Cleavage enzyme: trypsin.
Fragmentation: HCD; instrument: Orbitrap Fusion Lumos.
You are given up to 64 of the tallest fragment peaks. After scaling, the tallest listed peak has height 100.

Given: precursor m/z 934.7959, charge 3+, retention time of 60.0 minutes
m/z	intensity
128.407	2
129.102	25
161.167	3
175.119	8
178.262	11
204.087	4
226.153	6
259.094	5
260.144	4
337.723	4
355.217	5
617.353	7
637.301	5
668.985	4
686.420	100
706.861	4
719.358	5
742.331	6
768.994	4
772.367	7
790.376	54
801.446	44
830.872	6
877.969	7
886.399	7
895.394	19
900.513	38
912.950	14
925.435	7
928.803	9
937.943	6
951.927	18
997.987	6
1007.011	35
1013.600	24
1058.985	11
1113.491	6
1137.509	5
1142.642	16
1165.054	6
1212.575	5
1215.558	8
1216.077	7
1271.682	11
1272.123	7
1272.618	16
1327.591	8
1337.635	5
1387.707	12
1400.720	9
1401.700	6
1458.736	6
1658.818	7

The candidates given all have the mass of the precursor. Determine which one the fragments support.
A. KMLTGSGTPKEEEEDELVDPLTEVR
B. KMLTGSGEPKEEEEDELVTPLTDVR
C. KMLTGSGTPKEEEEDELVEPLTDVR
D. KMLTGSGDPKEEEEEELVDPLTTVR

Answer: D

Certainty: near certain, 99%
Marked peaks: 175.12 y1, 226.15 internal PK, 259.09 internal EE, 260.14 b2, 355.22 b3-18, 637.30 b12^2, 686.42 y6, 772.37 b8-18, 790.38 b8, 801.45 y7, 830.87 b15^2, 895.39 b16^2, 900.51 y8, 951.93 b17^2, 1007.01 y17^2, 1013.60 y9, 1058.99 b19^2, 1142.64 y10, 1165.05 y21^2, 1271.68 y11, 1272.12 y23^2, 1272.62 y23^2+i, 1337.64 y24^2, 1400.72 y12, 1658.82 y14